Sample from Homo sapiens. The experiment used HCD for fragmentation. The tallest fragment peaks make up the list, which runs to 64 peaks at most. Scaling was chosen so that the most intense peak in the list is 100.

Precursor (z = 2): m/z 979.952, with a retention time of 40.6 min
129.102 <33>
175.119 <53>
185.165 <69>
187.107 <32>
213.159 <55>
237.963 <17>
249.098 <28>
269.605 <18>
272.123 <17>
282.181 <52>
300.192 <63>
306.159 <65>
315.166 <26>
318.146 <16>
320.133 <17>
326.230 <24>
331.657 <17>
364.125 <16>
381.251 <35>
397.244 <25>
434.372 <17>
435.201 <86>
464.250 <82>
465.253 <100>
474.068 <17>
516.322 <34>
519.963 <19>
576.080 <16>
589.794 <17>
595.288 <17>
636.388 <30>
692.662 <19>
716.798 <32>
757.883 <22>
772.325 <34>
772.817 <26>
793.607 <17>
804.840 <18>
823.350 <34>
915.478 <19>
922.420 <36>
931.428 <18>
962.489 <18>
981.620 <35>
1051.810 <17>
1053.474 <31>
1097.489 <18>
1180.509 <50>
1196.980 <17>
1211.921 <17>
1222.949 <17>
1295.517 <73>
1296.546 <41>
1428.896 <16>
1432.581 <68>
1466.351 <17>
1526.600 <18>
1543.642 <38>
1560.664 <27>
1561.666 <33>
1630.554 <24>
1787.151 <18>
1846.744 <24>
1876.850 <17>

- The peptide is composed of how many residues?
  A total of 16 residues.

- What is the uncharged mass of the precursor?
  1957.889 Da [(m/z − 1.00728) × 2].

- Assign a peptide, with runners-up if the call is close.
  VISVQHDEEVC[+57.0215]LDEMR
ID confidence: high

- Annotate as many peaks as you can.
  y1: 175.12
a2: 185.17
SV internal: 187.11
b2: 213.16
b3-H2O: 282.18
b3: 300.19
y2: 306.16
SVQ internal: 315.17
b4-H2O: 381.25
y3: 435.20
y11²⁺: 716.80
y12-NH3²⁺: 772.33
y6: 823.35
y7: 922.42
y9: 1180.51
y10: 1295.52
y11: 1432.58
y12-NH3: 1543.64
y12: 1560.66
y12 M+1: 1561.67